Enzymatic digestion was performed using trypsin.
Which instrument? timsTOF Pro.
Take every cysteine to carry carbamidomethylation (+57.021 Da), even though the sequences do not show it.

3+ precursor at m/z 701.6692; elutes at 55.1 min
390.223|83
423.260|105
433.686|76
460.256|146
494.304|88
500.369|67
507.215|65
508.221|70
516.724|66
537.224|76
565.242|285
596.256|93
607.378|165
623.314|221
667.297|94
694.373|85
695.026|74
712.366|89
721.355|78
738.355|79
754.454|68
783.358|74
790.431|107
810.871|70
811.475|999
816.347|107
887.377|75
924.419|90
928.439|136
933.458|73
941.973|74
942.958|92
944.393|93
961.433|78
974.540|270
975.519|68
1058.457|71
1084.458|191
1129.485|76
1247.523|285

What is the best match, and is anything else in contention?
GYGLCHGAAGNAYGFLALYK
Posterior probability: 99%

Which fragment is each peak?
423.260 = y3 | 494.304 = y4 | 565.242 = b12^2+ | 607.378 = y5 | 754.454 = y6 | 811.475 = y7 | 816.347 = b8 | 887.377 = b9 | 933.458 = y18-NH3^2+ | 941.973 = y18^2+ | 944.393 = b10 | 974.540 = y8 | 1058.457 = b11 | 1129.485 = b12

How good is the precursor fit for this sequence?
From the calculated m/z, 701.6754, an error of -8.8 ppm follows.

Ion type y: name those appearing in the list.
y3, y4, y5, y6, y7, y8 and y18.

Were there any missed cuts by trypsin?
None were missed.

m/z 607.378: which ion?
m/z 607.378 is assigned as y5, that is, the last 5 residues (LALYK), charge 1+.